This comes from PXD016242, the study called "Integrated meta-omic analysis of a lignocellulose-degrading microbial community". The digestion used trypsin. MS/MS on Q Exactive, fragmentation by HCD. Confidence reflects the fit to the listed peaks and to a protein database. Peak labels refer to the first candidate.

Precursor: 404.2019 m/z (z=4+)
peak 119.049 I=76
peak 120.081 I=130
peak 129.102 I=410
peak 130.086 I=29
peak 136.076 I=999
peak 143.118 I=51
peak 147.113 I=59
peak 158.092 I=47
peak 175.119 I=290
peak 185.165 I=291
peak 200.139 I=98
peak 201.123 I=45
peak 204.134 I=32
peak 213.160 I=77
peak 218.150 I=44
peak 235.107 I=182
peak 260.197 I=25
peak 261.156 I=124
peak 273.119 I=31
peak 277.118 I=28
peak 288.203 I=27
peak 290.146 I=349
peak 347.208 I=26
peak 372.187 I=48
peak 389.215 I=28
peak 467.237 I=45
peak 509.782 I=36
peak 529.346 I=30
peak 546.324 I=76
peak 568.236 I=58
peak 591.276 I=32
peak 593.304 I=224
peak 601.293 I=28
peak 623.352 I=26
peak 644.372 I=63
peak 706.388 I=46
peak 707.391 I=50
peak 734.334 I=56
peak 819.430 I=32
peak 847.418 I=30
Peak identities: 175.119 (y1) | 290.146 (y2) | 568.236 (y4) | 200.139 (b2) | 347.208 (b3) | 591.276 (b5) | 467.237 (b8^2) | 158.092 (y1-NH3) | 273.119 (y2-NH3) | 277.118 (int FE) | 120.081 (imm. F) | 136.076 (imm. Y)
Peptide call: AKFEDKVDLYDDR
Confidence: confident
Chemical formula: C71H108N18O25
Bond coverage: 7 of 12
Observed mass: 1612.778 Da